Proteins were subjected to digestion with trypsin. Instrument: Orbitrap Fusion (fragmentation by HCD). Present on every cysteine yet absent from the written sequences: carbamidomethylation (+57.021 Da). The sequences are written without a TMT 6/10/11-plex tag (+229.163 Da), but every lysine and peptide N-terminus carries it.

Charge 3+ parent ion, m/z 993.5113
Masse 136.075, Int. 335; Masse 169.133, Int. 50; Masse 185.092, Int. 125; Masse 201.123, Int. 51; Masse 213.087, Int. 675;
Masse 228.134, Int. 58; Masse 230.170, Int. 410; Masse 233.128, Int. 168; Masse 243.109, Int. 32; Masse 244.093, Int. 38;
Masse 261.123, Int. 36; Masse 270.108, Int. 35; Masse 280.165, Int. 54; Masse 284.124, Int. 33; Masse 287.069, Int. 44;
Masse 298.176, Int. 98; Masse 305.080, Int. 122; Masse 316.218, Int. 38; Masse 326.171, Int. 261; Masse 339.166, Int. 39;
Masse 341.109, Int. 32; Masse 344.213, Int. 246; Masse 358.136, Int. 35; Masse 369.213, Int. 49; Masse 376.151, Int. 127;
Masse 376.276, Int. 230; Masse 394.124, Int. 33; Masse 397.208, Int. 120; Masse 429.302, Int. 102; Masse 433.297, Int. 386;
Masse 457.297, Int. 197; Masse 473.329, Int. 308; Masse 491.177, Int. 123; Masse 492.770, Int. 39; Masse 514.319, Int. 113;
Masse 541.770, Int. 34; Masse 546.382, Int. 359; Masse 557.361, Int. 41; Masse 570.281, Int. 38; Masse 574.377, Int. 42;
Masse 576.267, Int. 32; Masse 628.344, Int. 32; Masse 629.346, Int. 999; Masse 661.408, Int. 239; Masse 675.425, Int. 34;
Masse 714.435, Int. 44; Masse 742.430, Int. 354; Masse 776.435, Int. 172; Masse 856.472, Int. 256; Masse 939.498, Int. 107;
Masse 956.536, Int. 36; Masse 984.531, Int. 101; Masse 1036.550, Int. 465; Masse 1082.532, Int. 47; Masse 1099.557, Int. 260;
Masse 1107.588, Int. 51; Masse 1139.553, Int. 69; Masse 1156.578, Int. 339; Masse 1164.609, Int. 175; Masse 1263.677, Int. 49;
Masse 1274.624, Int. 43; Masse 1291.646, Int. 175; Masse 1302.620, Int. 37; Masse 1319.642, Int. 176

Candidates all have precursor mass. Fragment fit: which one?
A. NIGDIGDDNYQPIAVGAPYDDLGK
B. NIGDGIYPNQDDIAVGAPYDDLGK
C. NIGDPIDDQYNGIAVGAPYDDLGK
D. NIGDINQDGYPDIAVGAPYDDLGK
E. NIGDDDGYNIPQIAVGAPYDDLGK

Option D: NIGDINQDGYPDIAVGAPYDDLGK.

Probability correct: 99%
Matched peaks: 376.28 (y1), 433.30 (y2), 546.38 (y3), 661.41 (y4), 776.44 (y5), 939.50 (y6), 1036.55 (y7), 1107.59 (y8), 1164.61 (y9), 1263.68 (y10), 344.21 (b1), 457.30 (b2), 514.32 (b3), 629.35 (b4), 742.43 (b5), 856.47 (b6), 984.53 (b7), 1099.56 (b8), 1156.58 (b9), 1319.64 (b10), 1082.53 (b8-NH3), 1139.55 (b9-NH3), 1302.62 (b10-NH3), 316.22 (a1), 429.30 (a2), 714.44 (a5), 956.54 (a7), 1291.65 (a10), 185.09 (internal PD-CO), 213.09 (internal PD), 228.13 (internal IN), 233.13 (internal YP-CO), 243.11 (internal NQ), 244.09 (internal QD), 261.12 (internal YP), 326.17 (internal PDI), 358.14 (internal NQD), 376.15 (internal YPD), 394.12 (internal YDD), 397.21 (internal PDIA), 491.18 (internal PYDD), 136.08 (imm(Y)), 230.17 (whole tag)